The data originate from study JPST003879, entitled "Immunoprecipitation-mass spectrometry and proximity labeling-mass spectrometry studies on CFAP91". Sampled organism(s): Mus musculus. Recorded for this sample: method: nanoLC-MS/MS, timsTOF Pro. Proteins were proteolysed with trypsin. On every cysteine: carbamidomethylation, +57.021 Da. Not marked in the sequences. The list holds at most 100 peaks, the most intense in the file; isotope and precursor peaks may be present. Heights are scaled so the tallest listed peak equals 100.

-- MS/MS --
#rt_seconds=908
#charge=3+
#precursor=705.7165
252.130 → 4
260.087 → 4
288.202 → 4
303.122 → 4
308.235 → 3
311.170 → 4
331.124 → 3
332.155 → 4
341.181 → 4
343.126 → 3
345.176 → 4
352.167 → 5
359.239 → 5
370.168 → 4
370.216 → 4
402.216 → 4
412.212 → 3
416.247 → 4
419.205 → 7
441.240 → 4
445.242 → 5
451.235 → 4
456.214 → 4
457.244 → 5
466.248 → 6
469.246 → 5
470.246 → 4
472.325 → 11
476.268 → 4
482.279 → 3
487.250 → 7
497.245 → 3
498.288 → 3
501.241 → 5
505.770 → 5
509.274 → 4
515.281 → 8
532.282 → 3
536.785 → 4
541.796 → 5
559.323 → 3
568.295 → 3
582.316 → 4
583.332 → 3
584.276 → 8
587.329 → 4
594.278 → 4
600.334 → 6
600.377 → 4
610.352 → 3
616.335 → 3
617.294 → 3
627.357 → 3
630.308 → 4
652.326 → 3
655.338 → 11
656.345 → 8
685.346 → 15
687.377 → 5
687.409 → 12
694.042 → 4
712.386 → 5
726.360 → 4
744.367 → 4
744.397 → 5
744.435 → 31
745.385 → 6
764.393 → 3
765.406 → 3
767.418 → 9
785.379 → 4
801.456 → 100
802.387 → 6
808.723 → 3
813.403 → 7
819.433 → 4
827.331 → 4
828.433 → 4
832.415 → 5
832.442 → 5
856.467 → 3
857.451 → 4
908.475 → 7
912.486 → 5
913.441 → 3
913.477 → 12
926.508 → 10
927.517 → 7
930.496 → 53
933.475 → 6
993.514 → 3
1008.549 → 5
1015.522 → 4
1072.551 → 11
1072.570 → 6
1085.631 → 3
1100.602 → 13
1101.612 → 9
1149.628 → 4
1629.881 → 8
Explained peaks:
288.20 → y2
359.24 → y3
472.33 → y4
600.38 → y5
687.41 → y6
744.44 → y7
801.46 → y8
930.50 → y9
1100.60 → y11
487.25 → b6
600.33 → b7
744.40 → b9
1072.57 → b13
912.49 → y9-18
913.48 → y9-17
457.24 → y9-17^2+
541.80 → y11-18^2+
370.17 → b5-18
469.25 → b6-18
582.32 → b7-18
813.40 → b10-18
331.12 → internal-EGGS
345.18 → internal-LSGS
1101.61 → y11 M+1
Suggested sequence: AGSATVLSGSIAGLEGGSQLALR (high, 99%)
Elemental formula: C89H155N27O32; Calculated monoisotopic mass: 2114.1331 Da; Precursor error: -2.6 ppm; Intensity explained: 47%; Bond coverage: 13 of 22; Protein's organism: Mus musculus; Precursor neutral mass: 2114.128 Da; Residues the ladder does not order: A1-V6, S8-G9, S10-A12, L22-R23